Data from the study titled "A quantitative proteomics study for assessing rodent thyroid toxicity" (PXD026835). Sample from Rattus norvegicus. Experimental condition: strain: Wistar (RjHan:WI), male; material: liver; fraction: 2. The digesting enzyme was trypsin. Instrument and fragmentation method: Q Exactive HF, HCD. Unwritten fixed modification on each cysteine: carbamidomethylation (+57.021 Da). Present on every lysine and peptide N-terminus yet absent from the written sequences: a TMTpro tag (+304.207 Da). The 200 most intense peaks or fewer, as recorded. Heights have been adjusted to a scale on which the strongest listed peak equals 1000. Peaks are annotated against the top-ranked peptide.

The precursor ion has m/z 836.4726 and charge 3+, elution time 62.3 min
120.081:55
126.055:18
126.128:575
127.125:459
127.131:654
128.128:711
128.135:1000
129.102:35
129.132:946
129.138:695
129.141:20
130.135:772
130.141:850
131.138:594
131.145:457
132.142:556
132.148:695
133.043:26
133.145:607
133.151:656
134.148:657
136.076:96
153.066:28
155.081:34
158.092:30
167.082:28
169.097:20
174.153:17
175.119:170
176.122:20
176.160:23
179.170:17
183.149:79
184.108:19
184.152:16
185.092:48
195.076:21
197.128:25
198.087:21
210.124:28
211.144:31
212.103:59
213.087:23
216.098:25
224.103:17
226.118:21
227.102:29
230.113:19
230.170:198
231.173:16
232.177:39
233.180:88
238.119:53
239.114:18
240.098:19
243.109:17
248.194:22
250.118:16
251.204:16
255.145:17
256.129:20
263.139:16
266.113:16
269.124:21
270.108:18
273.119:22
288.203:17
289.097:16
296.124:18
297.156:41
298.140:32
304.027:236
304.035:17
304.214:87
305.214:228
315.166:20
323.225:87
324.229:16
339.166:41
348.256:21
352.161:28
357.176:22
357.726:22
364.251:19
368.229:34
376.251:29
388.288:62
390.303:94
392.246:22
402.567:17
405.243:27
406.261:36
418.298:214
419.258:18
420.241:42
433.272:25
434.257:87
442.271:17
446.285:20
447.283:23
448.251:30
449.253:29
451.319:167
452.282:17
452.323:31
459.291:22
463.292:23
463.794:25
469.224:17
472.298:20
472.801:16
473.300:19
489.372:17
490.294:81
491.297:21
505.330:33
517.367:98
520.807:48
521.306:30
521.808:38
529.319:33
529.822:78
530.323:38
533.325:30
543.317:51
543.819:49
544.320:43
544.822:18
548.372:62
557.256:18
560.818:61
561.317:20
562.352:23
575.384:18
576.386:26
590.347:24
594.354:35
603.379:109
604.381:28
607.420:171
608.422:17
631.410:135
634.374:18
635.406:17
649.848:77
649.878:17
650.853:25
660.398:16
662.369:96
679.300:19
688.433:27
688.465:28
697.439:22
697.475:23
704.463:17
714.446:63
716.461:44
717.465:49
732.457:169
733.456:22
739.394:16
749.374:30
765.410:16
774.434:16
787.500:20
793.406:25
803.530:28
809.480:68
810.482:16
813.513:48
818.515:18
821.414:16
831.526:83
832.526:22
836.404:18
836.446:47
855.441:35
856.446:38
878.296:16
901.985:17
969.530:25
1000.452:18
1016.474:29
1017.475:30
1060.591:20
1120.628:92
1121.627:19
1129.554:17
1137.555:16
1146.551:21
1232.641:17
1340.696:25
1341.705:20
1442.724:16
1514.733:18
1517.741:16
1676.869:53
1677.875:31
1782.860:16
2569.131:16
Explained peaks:
- 126.128: reporter ion
- 127.125: reporter ion
- 127.131: reporter ion
- 128.128: reporter ion
- 128.135: reporter ion
- 129.132: reporter ion
- 129.138: reporter ion
- 129.141: reporter ion
- 130.135: reporter ion
- 130.141: reporter ion
- 131.138: reporter ion
- 131.145: reporter ion
- 132.142: reporter ion
- 132.148: reporter ion
- 133.145: reporter ion
- 133.151: reporter ion
- 134.148: reporter ion
- 158.092: y1-NH3+
- 175.119: y1+
- 176.122: y1+ isotope
- 238.119: internal PSA-H2O
- 256.129: internal PSA
- 297.156: internal VNT-H2O
- 298.140: internal AEP
- 304.214: y2++
- 305.214: whole tag
- 315.166: internal VNT
- 357.176: internal PSAT
- 390.303: a1+
- 405.243: y4++
- 418.298: b1+
- 489.372: a2+
- 517.367: b2+
- 557.256: internal PSATAE
- 560.818: y7++
- 561.317: y7++ isotope
- 607.420: y2+
- 608.422: y2+ isotope
- 631.410: b3+
- 704.463: a4+
- 714.446: b4-H2O+
- 732.457: b4+
- 733.456: b4+ isotope
- 803.530: a5+
- 809.480: y4+
- 810.482: y4+ isotope
- 813.513: b5-H2O+
- 831.526: b5+
- 832.526: b5+ isotope
- 1120.628: y7+
- 1121.627: y7+ isotope
- 1232.641: y8-NH3+
- 1676.869: y13+
- 1677.875: y13+ isotope
Proposed sequence: LVNTVPSATAEPVDSDKR 99%
PTMs: only the fixed ones; Formula: C96[13C]14H185N25[15N]4O36; Precursor mass error: +2.9 ppm; Share of listed intensity explained: 73%; Cleavages seen: 9 of 17; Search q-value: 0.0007; Precursor neutral mass: 2506.396 Da; Order not shown by the fragments: P6-E11, P12-D14, S15-D16